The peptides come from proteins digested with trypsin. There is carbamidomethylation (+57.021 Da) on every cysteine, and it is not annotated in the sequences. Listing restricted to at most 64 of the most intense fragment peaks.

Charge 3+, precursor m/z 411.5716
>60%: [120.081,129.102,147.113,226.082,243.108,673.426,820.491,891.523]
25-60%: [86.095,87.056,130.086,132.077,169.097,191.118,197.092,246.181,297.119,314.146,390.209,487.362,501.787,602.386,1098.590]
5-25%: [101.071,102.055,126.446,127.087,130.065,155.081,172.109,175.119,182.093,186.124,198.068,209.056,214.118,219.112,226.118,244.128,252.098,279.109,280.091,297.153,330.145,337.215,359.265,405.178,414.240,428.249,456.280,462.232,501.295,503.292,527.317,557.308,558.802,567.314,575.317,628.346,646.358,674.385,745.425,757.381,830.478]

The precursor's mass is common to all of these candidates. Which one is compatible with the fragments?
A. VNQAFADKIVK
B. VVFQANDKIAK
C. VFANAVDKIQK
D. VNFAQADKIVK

Answer: A

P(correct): 0.99
Explained peaks:
86.095 imm(L/I)
87.056 imm(N)
101.071 imm(Q)
120.081 imm(F)
129.102 y(1)-H2O
130.086 y(1)-NH3
147.113 y(1)
186.124 a(2)
191.118 int. AF-CO
197.092 b(2)-NH3
214.118 b(2)
219.112 int. AF
243.108 int. NQ
244.128 int. DK
246.181 y(2)
314.146 int. NQA
337.215 y(6)++
359.265 y(3)
405.178 int. AFAD
428.249 int. ADKI
456.280 int. DKIV
462.232 int. FADK
487.362 y(4)
501.295 y(9)-H2O++
501.787 y(9)-NH3++
558.802 y(10)-NH3++
567.314 y(10)++
602.386 y(5)
673.426 y(6)
820.491 y(7)
891.523 y(8)